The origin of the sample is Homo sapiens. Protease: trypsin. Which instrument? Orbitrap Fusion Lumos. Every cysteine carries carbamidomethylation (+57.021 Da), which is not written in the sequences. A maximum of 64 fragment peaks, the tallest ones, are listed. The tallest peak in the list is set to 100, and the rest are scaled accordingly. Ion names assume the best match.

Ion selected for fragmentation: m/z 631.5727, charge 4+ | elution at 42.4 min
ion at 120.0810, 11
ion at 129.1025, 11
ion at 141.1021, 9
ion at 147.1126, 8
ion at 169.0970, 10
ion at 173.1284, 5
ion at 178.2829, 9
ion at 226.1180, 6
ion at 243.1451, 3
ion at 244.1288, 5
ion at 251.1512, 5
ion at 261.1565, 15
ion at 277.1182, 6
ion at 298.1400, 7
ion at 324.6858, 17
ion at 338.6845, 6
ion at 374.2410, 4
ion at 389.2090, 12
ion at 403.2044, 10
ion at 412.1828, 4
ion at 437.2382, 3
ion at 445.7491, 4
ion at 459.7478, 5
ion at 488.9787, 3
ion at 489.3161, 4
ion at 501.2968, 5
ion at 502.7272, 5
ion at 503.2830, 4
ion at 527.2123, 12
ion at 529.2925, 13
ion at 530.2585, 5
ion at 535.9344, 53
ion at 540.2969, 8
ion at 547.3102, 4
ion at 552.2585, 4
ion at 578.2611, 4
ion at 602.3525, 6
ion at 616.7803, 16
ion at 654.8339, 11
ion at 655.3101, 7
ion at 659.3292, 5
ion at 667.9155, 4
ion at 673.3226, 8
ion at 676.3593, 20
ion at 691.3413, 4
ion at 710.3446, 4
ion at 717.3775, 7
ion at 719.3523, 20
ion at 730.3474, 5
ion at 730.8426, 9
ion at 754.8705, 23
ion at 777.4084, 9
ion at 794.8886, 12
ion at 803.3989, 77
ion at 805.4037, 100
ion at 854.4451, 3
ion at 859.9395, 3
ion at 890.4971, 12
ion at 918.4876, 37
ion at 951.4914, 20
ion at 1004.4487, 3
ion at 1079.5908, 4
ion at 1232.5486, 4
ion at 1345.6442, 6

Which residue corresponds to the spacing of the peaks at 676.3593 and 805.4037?
For a gap of 129.0444, the match is glutamate (E), with residue mass 129.0426.

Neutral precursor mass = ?
It is 2522.262 Da, since (m/z − 1.00728) × 4 gives that value.

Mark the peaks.
147.1126,y1
261.1565,y2
374.2410,y3
503.2830,y4
602.3525,y5
717.3775,y6
854.4451,y7
951.4914,y8
1079.5908,y9
540.2969,y9(2+)
654.8339,y11(2+)
719.3523,y12(2+)
754.8705,y13(2+)
803.3989,y14(2+)
535.9344,y14(3+)
859.9395,y15(2+)
529.2925,b4
676.3593,b5
338.6845,b5(2+)
805.4037,b6
403.2044,b6(2+)
918.4876,b7
459.7478,b7(2+)
129.1025,y1-H2O
243.1451,y2-H2O
244.1288,y2-NH3
710.3446,y12-H2O(2+)
794.8886,y14-NH3(2+)
659.3292,b5-NH3
501.2968,a4
777.4084,a6
890.4971,a7
141.1021,internal-PA-CO
169.0970,internal-PA
277.1182,internal-FE
298.1400,internal-PAE
412.1828,internal-PAEN
527.2123,internal-PAEND
578.2611,internal-PHDVE
655.3101,internal-PAENDK
691.3413,internal-PHDVEI
120.0810,Imm-F

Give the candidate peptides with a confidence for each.
LRCVFELPAENDKPHDVEINK, almost certain, 99%

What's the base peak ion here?
Identity of m/z 805.4037: b6 - the first 6 residues (LRCVFE), charge 1+.

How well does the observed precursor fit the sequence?
The calculated m/z is 631.5720, so the error is +1.2 ppm.

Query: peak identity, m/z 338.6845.
Peak at m/z 338.6845, assigned b5(2+): the first 5 residues (LRCVF), charge 2+.